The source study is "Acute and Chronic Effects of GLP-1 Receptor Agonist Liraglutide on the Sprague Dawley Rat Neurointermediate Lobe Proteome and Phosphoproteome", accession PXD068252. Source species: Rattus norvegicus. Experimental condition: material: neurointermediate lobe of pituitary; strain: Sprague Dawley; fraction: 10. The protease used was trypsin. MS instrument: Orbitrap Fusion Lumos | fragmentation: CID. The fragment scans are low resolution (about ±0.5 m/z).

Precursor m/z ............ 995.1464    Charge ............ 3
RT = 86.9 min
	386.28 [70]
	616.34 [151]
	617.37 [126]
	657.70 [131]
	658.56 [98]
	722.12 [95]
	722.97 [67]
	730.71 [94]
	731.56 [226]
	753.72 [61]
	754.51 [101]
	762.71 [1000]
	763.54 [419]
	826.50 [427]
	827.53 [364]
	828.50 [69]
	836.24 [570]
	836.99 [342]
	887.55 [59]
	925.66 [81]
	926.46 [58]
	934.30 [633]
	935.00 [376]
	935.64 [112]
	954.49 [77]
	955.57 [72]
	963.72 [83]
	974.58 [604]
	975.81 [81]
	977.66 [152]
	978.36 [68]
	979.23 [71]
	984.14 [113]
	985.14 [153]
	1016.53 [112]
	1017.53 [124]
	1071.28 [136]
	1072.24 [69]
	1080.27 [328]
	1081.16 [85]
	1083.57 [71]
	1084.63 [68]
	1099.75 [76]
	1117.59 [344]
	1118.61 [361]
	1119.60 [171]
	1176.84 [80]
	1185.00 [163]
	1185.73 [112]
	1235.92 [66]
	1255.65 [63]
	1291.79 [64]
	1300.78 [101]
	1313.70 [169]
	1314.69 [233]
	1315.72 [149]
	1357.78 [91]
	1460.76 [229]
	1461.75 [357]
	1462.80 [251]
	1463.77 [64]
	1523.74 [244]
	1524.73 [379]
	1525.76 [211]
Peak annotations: 386.28 -> y3+, 616.34 -> y5+ or b5+, 657.70 -> b12++, 722.12 -> b13-H2O++, 730.71 -> b13++, 762.71 -> y14++, 826.50 -> y7+, 836.24 -> y15++, 887.55 -> b8+, 934.30 -> y17++, 954.49 -> y8+, 1016.53 -> b9+, 1083.57 -> y9+, 1117.59 -> b10+, 1185.00 -> y22++ or b22++, 1255.65 -> y11+, 1313.70 -> b12+, 1460.76 -> b13+, 1523.74 -> y14+
Hits:
1. AC(cam)RLDLSAETPVFPGNGDEQPLTENPR, secure
Molecular formula: C126H199N37O45S; Monoisotopic mass: 2982.4141 Da; Intensity explained: 39%; Cleavages seen: 10 of 26; Protein match: Pro-opiomelanocortin (Pomc, P01194); Location: 49-75; Taxon: Rattus norvegicus; Neutral mass: 2982.417 Da; Residues the ladder does not order: A1-A8, P11-V12, P14-N16, G17-D18, P21-E24, N25-R27